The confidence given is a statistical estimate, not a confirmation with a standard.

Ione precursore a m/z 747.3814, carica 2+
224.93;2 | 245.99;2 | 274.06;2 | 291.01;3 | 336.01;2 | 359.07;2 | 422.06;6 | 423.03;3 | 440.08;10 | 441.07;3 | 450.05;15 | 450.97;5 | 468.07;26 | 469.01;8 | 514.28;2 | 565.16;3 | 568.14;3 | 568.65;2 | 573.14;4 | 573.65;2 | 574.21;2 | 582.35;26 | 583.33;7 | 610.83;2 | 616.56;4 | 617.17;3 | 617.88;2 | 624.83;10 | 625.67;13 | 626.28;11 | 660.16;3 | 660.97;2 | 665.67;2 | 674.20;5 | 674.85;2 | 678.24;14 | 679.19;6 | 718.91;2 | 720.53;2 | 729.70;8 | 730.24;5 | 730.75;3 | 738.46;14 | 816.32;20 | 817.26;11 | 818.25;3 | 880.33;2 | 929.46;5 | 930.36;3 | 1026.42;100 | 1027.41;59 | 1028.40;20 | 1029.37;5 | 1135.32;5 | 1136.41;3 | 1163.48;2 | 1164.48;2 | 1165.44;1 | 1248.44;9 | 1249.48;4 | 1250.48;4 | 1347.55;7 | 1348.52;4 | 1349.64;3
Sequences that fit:
  GWSHPLPQCEIVK, probability 0.99
Formula: C68H104N18O18S; Monoisotopic mass: 1492.7497 Da; Mass error: -1.0 ppm; Matched intensity: 75%; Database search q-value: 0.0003; Protein's organism: Homo sapiens; Termini: one end was not made by the enzyme; Order taken from the database: G1-W2, P7-E10
Interpreted peaks: 245.99 y2, 359.07 y3, 816.32 y7, 929.46 y8, 1026.42 y9, 1163.48 y10, 582.35 y10²⁺, 625.67 y11²⁺, 468.07 b4, 565.16 b5, 678.24 b6, 1135.32 b10, 1248.44 b11, 624.83 b11²⁺, 1347.55 b12, 450.05 b4-H2O, 660.16 b6-H2O, 440.08 a4, 738.46 prec-H2O²⁺, 450.97 b4-H2O+i, 469.01 b4+i, 679.19 b6+i, 817.26 y7+i, 930.36 y8+i, 1027.41 y9+i, 1136.41 b10+i, 1164.48 y10+i, 1249.48 b11+i, 1348.52 b12+i

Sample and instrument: Organism: Homo sapiens. The peptides result from digestion with trypsin. Acquisition instrument: LTQ Orbitrap Velos. Fragment m/z values are accurate only to about 0.5.